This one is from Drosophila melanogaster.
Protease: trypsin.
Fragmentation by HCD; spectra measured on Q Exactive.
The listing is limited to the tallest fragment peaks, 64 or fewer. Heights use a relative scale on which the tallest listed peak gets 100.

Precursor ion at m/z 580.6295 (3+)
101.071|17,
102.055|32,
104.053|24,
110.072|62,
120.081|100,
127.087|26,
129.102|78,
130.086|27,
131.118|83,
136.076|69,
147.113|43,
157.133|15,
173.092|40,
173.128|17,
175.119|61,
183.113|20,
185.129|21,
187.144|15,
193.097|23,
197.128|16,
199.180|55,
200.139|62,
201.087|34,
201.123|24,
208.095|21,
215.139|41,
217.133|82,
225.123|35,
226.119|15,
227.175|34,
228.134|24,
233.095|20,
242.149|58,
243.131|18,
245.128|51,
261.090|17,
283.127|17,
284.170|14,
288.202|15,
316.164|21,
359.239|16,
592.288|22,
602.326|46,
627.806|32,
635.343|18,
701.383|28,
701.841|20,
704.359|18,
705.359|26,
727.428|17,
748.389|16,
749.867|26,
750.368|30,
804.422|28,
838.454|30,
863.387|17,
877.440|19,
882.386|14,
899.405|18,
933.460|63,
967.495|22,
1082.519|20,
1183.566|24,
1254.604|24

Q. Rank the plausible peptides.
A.
1. LQPFATDEHVNEALR (high)

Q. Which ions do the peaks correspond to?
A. y1 +R 175.119, y2 +L 288.202, y3 +A 359.239, y5 +NE 602.326, y7 +HV 838.454, y8 +E 967.495, y9 +D 1082.519, y10 +T 1183.566, y10++ 592.288, y11 +A 1254.604, y11++ 627.806, y13++ +PF 749.867, b2 +LQ 242.149, b2-NH3 225.123, internal PFA 316.164, immonium Q 101.071, immonium E 102.055, immonium H 110.072, immonium F 120.081, y13++ M+1 750.368

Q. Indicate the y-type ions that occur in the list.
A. y1, y2, y3, y5, y7, y8, y9, y10, y11 and y13.